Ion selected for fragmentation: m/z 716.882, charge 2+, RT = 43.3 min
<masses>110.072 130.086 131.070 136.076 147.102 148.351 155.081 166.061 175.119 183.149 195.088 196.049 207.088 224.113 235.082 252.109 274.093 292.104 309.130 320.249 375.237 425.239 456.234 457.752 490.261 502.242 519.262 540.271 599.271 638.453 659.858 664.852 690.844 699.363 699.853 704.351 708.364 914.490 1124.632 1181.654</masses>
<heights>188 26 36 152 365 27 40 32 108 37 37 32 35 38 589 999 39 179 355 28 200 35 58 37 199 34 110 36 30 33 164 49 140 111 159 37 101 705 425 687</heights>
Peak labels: 175.119 [y1], 375.237 [y3], 490.261 [y4], 704.351 [y6], 914.490 [y8], 457.752 [y8++], 1124.632 [y10], 1181.654 [y11], 659.858 [y12++], 252.109 [b2], 309.130 [b3], 519.262 [b5], 235.082 [b2-NH3], 292.104 [b3-NH3], 502.242 [b5-NH3], 224.113 [a2], 708.364 [prec-NH3++], 155.081 [int. GP], 195.088 [int. HG], 425.239 [int. PIVD], 110.072 [imm(H)]
Best candidate: NHGPIPIVDDLSR
Est. probability: 99%
Alternatives: nothing close
Modified residues: none
Molecular formula: C62H101N19O20
Calculated mass: 1431.7470 Da
Explained intensity: 79%
Bond coverage: 8 of 12
Protein match: Sulfite oxidase (Os08g0530400, Q6ZI98)
Location: 52-64
Protein's organism: Oryza sativa

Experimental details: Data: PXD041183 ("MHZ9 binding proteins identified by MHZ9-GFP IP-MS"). Sampled organism(s): Oryza sativa. Proteolysis: trypsin. Acquired on Q Exactive.